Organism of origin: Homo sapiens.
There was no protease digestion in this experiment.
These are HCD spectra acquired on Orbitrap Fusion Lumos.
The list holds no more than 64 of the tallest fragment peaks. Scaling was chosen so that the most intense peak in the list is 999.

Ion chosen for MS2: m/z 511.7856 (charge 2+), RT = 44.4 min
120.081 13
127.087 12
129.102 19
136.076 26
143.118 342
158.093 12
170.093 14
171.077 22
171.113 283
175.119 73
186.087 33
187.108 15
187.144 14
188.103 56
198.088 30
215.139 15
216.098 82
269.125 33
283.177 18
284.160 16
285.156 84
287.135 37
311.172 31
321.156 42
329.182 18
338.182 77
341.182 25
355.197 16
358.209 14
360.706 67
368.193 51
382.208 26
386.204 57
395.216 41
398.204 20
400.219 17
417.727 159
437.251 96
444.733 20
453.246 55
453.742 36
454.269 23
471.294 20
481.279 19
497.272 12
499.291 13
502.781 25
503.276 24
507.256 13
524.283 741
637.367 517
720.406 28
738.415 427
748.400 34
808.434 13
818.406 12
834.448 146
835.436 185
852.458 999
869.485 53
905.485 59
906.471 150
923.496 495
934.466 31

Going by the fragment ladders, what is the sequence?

Taking the precursor at m/z 511.7856 with its charge of 2+, we get a neutral mass of 1021.557 Da.

y ions, from the C-terminus, starting at water plus a proton (19.018):
y1 175.119: +156.101 = R
y2 338.182: +163.063 = Y
y3 437.251: +99.069 = V
y4 524.283: +87.032 = S
y5 637.367: +113.084 = L/I
y6 738.415: +101.048 = T
y7 852.458: +114.043 = N
y8 923.496: +71.038 = A
End of the y ladder to MH+: 99.07 = V

b-ion ladder, read starting at the N-terminus, from a single proton (1.007):
b2 171.113: +170.106 = tentatively A + V, or G + L/I, order unknown
b3 285.156: +114.043 = N
b4 386.204: +101.048 = T
b5 499.291: +113.087 = L/I

We match the spectrum to VANTLSVYR, calculated mass 1021.556 Da. Caveat: nothing in these steps tells L from I.

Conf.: 0.99
What each peak is: 136.076 (imm Y); 143.118 (a(2)+); 158.093 (y(1)-NH3+); 171.113 (b(2)+); 175.119 (y(1)+); 186.087 (int(AN)); 187.108 (int(SV)); 187.144 (int(TL-CO)); 188.103 (int(NT-CO)); 198.088 (int(NT-H2O)); 215.139 (int(TL)); 216.098 (int(NT)); 269.125 (int(ANT-H2O)); 285.156 (b(3)+); 287.135 (int(ANT)); 311.172 (int(NTL-H2O)); 321.156 (y(2)-NH3+); 329.182 (int(NTL)); 338.182 (y(2)+); 358.209 (a(4)+); 360.706 (y(6)-H2O++); 368.193 (b(4)-H2O+); 386.204 (b(4)+); 400.219 (int(ANTL)); 417.727 (y(7)-H2O++); 437.251 (y(3)+); 453.246 (y(8)-H2O++); 453.742 (y(8)-NH3++); 471.294 (a(5)+); 481.279 (b(5)-H2O+); 499.291 (b(5)+); 502.781 (precursor-H2O++); 503.276 (precursor-NH3++); 507.256 (y(4)-NH3+); 524.283 (y(4)+); 637.367 (y(5)+); 720.406 (y(6)-H2O+); 738.415 (y(6)+); 834.448 (y(7)-H2O+); 835.436 (y(7)-NH3+); 852.458 (y(7)+); 905.485 (y(8)-H2O+); 906.471 (y(8)-NH3+); 923.496 (y(8)+)